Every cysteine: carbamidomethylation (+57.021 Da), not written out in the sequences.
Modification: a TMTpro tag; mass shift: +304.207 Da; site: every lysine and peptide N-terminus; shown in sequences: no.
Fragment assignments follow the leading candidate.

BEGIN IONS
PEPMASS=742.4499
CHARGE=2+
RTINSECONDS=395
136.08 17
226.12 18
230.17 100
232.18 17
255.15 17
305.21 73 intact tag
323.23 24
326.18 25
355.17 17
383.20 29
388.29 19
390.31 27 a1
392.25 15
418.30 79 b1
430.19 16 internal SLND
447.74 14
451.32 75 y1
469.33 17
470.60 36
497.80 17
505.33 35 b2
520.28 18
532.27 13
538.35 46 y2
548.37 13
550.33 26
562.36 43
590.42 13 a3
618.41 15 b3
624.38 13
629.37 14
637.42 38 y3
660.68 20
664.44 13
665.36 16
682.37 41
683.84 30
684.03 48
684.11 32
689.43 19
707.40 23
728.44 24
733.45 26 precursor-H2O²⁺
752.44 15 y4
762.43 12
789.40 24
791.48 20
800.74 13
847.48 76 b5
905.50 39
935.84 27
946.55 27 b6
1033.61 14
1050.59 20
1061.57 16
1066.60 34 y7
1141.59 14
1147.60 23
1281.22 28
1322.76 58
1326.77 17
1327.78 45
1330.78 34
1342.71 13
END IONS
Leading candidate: ISLNDVSK
Estimated confidence: high, 99%
Modifications: only the fixed ones
Formula: C53[13C]14H116N12[15N]4O20
Calculated monoisotopic mass: 1482.8903 Da
Mass error: -3.4 ppm
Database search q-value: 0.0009
Source protein: Protein mono-ADP-ribosyltransferase PARP4 (PARP4, Q9UKK3)
Location: 289-296
Protein's organism: Homo sapiens
Precursor neutral mass: 1482.885 Da
Order not fixed by the main ion series: none

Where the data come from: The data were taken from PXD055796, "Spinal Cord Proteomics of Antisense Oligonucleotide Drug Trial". Source organism: Homo sapiens. Sample conditions: run type: fraction series; material: spinal cord tissue; extract: high-pH reversed-phase peptide fraction; fraction: 05. The peptides result from digestion with trypsin. For these measurements the instrument was Orbitrap Astral and fragmentation was done by HCD.